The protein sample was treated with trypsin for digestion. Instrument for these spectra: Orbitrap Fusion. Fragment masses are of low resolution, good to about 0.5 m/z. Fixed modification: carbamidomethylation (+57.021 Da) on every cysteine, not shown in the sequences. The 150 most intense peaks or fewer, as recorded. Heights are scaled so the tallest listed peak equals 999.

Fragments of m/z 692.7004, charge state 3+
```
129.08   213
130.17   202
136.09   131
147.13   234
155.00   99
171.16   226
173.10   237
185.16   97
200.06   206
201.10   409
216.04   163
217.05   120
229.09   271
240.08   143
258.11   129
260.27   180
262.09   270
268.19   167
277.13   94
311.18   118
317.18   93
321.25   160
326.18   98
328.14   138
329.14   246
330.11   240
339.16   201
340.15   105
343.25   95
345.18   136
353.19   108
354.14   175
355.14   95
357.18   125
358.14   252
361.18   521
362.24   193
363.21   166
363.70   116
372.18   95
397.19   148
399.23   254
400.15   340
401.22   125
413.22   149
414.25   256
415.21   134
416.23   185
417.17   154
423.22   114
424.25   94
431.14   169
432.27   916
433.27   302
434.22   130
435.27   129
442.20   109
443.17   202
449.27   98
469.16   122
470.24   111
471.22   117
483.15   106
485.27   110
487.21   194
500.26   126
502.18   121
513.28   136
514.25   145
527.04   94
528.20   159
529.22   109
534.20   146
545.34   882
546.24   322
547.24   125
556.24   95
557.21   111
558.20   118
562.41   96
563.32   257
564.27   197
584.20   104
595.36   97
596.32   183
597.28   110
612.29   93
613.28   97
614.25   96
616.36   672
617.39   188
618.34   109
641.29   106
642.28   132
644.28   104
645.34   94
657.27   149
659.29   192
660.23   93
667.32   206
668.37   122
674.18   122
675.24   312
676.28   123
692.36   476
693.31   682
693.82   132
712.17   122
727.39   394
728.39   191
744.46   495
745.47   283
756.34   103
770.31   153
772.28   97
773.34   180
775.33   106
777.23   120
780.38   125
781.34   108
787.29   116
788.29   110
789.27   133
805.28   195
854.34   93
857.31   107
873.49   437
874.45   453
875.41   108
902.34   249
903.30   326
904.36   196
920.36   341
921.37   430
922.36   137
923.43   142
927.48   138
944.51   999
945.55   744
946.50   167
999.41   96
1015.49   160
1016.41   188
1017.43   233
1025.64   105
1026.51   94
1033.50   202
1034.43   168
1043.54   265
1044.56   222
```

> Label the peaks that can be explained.
147.13 is y1 | 260.27 is y2 | 361.18 is y3 | 432.27 is y4 | 545.34 is y5 | 616.36 is y6 | 744.46 is y7 | 873.49 is y8 | 944.51 is y9 | 1043.54 is y10 | 262.09 is b2 | 805.28 is b7 | 920.36 is b8 | 1033.50 is b9 | 129.08 is y1-H2O | 343.25 is y3-H2O | 414.25 is y4-H2O | 727.39 is y7-NH3 | 675.24 is b6-NH3 | 787.29 is b7-H2O | 902.34 is b8-H2O | 903.30 is b8-NH3 | 433.27 is y4 M+1 | 546.24 is y5 M+1 | 617.39 is y6 M+1 | 676.28 is b6-NH3 M+1 | 728.39 is y7-NH3 M+1 | 745.47 is y7 M+1 | 904.36 is b8-NH3 M+1 | 945.55 is y9 M+1 | 1034.43 is b9 M+1 | 1044.56 is y10 M+1

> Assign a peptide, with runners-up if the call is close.
#1 FNTAEEIDLVAEQAIATIK, probability 0.99

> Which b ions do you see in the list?
b2, b7, b8 and b9.

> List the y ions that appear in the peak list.
y1, y2, y3, y4, y5, y6, y7, y8, y9 and y10.

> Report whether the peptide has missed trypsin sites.
No missed cleavages.